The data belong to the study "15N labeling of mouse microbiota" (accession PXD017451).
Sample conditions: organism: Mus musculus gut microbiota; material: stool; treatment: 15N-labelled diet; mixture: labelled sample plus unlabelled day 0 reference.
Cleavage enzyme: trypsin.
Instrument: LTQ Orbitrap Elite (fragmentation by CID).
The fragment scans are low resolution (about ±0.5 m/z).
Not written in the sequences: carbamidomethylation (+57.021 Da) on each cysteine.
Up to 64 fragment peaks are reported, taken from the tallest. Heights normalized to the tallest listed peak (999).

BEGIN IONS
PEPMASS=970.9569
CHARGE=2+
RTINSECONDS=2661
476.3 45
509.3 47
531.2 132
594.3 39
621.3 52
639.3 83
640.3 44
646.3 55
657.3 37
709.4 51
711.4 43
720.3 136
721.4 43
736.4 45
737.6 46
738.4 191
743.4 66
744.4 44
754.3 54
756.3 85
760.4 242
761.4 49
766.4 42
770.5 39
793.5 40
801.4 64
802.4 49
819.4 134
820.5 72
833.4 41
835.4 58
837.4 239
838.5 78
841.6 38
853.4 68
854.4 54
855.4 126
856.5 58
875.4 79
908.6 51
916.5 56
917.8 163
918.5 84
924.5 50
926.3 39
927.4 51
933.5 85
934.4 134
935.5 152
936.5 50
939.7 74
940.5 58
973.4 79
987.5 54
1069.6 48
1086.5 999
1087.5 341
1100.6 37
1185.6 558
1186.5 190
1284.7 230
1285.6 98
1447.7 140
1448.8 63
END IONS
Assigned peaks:
531.2  y4
646.3  y5 +D
760.4  y6 +N
875.4  y7 +D
1086.5  y9 +NP
1185.6  y10 +V
1284.7  y11 +V
1447.7  y12 +Y
935.5  y16 2+
657.3  b6
756.3  b7 +V
855.4  b8 +V
743.4  y6-NH3
476.3  b5-H2O
639.3  b6-H2O
738.4  b7-H2O
837.4  b8-H2O
761.4  y6 isotope
838.5  b8-H2O isotope
1087.5  y9 isotope
1186.5  y10 isotope
1285.6  y11 isotope
1448.8  y12 isotope
Ranking:
#1 AGTTYYVVNPDNDENLR (very strong)
Mods: none
Molecular formula: C83H125N23O31
Calculated mass: 1939.8912 Da
Mass error: +4.2 ppm
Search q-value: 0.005
Measured neutral mass: 1939.899 Da
Peptide ends: one end was not made by the enzyme
Residues the ladder does not order: G2-Y5, N9-P10, E14-R17